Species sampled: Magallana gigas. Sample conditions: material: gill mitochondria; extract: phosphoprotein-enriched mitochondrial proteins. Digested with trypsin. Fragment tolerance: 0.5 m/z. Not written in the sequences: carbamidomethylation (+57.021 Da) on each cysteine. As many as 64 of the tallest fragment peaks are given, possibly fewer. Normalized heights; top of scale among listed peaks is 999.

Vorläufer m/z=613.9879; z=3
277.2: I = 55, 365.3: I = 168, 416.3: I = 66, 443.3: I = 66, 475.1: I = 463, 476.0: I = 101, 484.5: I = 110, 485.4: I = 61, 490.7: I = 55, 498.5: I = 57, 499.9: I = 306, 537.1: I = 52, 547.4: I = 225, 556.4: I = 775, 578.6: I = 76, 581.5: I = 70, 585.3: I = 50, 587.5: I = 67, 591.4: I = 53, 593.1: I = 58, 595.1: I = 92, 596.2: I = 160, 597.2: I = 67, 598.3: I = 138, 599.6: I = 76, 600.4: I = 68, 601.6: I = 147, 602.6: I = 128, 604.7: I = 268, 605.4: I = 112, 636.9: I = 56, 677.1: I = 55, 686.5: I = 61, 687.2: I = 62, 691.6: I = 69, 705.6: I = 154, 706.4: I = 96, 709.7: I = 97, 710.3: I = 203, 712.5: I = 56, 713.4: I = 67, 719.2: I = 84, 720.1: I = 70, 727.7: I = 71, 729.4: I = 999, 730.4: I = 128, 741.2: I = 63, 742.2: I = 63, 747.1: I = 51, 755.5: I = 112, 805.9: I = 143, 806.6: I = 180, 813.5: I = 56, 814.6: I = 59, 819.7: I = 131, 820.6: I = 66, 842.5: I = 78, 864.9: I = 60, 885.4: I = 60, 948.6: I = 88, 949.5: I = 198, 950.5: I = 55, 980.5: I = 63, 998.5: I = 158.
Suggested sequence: EQESQLVALIPVQDDR
Match confidence: 90%
Modified residues: none
Explained intensity: 39%
Cleavages seen: 4 of 15
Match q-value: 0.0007
Observed mass: 1838.942 Da
Fragment matches: {"729.4": "y6", "365.3": "y6++", "842.5": "y7", "814.6": "b7", "885.4": "b8", "443.3": "b8++", "998.5": "b9", "499.9": "b9++", "556.4": "b10++", "585.3": "b5-NH3", "547.4": "b10-H2O++", "596.2": "b11-H2O++", "730.4": "y6 13C"}